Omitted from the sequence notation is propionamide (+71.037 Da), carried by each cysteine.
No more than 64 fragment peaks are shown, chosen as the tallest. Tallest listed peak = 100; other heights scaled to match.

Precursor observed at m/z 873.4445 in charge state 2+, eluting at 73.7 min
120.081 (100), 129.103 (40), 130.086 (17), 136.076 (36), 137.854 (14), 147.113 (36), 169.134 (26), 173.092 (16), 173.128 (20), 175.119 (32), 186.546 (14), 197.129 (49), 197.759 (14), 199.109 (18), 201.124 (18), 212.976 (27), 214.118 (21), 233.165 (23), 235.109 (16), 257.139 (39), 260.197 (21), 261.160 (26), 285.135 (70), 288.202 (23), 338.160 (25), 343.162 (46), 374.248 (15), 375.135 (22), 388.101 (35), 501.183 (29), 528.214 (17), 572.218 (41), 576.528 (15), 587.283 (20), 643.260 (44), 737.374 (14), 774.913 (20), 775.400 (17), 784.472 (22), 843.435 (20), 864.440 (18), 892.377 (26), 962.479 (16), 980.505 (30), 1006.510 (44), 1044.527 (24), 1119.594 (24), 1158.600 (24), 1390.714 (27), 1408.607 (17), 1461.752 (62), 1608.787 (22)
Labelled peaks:
| m/z | ion |
|---|---|
| 120.08 | immonium F |
| 136.08 | immonium Y |
| 175.12 | y1 |
| 257.14 | a2 |
| 285.14 | b2 |
| 338.16 | b3-H2O |
| 343.16 | int(AGDV) |
| 528.21 | b5 |
| 864.44 | precursor-H2O++ |
| 1006.51 | y8 |
| 1119.59 | y9 |
| 1390.71 | y12 |
| 1461.75 | y13 |
Top candidate: HFAGDVLGYITPWNR (99%)
Chemical formula: C82H116N22O21
Calculated mass: 1744.8685 Da
Matched intensity: 37%
Cleavages seen: 6 of 14
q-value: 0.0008
Protein: Chitinase domain-containing protein 1 (CHID1, Q5EAB4)
Protein positions: 76-90
Taxon: Bos taurus
Order taken from the database: H1-F2, G4-D5, G8-N14

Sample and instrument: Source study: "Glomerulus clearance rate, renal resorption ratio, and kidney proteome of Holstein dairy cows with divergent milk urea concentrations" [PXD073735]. Material from Bos taurus was analysed. Sample details: strain: German Holstein; material: kidney cortex and medulla; medium: total mixed ration, 15% crude protein. Peptides were produced with trypsin as the protease. Instrument of acquisition: Q Exactive HF.